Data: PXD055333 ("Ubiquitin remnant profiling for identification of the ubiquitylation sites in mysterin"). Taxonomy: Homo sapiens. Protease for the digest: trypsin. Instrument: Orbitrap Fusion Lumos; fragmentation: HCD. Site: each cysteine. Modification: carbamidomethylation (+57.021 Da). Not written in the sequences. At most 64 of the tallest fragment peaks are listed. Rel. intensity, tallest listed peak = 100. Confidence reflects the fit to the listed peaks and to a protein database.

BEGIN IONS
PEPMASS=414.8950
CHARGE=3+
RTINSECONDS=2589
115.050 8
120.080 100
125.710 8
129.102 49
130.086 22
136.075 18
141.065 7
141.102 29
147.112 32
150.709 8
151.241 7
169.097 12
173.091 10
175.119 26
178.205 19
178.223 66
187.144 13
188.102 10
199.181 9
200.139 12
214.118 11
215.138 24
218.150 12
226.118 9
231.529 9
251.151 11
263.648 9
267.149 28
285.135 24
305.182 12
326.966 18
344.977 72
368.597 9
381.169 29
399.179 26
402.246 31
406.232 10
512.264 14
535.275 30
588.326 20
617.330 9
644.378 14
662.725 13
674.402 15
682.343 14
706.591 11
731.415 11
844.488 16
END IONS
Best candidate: HFNISK(gg)NLR (very strong, 99%)
Mods: a diglycine remnant of ubiquitin on K6
Molecular formula: C54H87N19O15
Calculated monoisotopic mass: 1241.6629 Da
Intensity explained: 30%
Protein: Origin recognition complex subunit 4 (ORC4, O43929)
Order not shown by the fragments: H1-F2, N7-L8
Marked peaks:
- 120.080: Imm-F
- 175.119: y1
- 285.135: b2
- 381.169: b3-H2O
- 399.179: b3
- 402.246: y3
- 512.264: b4
- 644.378: y4
- 731.415: y5
- 844.488: y6